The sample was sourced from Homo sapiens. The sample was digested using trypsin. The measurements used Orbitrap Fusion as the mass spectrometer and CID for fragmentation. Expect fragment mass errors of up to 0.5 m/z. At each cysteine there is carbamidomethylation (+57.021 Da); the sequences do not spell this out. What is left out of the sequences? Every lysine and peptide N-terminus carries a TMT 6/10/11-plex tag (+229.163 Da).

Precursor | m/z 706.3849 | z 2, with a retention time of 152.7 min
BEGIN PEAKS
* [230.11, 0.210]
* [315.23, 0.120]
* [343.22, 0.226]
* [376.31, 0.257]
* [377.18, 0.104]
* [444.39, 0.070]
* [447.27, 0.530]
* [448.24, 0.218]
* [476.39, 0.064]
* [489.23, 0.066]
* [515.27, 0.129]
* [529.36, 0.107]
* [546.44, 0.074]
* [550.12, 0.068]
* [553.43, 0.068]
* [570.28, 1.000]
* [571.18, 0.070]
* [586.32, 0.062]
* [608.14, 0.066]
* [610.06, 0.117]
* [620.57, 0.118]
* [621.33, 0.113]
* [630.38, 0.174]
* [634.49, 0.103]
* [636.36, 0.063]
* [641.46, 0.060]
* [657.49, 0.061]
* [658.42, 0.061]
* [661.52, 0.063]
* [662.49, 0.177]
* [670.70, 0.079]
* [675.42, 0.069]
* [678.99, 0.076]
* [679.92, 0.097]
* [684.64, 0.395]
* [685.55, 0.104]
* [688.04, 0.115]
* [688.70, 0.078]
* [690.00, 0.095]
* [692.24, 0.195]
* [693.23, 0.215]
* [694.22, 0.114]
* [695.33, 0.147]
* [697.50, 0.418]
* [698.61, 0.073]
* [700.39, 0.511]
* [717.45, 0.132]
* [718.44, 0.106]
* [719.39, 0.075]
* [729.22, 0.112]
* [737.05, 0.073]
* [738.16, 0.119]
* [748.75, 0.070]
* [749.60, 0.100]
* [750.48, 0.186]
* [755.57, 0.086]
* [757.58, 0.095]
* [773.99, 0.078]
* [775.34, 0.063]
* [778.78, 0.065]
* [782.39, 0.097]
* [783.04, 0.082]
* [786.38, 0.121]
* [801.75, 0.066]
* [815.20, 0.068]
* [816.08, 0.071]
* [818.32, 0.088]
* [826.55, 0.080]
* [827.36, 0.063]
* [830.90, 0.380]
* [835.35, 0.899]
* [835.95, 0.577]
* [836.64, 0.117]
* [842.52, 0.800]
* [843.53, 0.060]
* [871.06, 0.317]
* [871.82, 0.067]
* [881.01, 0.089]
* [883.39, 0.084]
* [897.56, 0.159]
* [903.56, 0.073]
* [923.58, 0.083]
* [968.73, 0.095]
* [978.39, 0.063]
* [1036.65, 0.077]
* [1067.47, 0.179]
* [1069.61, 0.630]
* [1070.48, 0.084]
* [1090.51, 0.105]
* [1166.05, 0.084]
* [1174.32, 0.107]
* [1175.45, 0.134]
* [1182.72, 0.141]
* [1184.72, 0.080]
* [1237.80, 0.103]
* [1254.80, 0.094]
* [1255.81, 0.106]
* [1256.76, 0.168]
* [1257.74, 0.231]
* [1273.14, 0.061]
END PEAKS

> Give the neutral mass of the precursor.
1410.755 Da, where the mass equals 2 times (m/z − 1.00728).

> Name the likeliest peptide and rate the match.
IWTPDTFFR, 0.98

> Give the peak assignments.
y4 at 570.28, b5 at 842.52, y8 at 1069.61, precursor-H2O(2+) at 697.50, b1 at 343.22, b3 at 630.38, a1 at 315.23, b2 at 529.36, b7 at 1090.51, y6 at 782.39, y7 at 883.39, y8 13C at 1070.48, y4 13C at 571.18, b5 13C at 843.53

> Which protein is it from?
Gamma-aminobutyric acid receptor subunit alpha-6 (GABRA6, Q16445), residues 111 to 119.